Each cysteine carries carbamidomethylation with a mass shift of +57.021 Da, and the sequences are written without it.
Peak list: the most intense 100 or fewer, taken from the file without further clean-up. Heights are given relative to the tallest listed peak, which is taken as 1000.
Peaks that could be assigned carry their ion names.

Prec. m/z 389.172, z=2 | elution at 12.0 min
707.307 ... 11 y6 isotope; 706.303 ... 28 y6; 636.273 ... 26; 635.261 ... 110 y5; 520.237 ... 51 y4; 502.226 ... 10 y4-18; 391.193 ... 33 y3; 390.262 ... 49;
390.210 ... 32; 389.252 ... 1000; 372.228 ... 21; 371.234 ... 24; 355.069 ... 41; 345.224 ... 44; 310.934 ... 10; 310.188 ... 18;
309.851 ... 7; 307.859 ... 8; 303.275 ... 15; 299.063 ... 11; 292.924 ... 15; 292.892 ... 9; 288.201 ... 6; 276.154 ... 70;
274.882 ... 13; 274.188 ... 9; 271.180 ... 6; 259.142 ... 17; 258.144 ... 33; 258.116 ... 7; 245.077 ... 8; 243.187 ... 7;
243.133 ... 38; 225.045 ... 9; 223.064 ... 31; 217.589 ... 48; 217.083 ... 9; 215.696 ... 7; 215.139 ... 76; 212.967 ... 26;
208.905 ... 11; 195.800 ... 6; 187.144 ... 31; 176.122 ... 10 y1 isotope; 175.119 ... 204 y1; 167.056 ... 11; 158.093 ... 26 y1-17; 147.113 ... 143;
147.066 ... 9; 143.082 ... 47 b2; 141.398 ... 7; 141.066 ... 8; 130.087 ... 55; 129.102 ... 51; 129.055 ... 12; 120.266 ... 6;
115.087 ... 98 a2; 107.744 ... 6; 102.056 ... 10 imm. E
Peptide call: AADESER (0.99)
Modifications: none; Monoisotopic mass: 776.3301 Da; Matched intensity: 23%; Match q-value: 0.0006; Observed mass: 776.329 Da; Order taken from the database: S5-E6

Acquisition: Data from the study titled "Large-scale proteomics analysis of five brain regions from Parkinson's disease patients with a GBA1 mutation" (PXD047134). Sampled organism(s): Homo sapiens. Recorded for this sample: material: brain tissue; clinical group: control. Digest: trypsin. How were the spectra acquired? On Q Exactive HF, using HCD.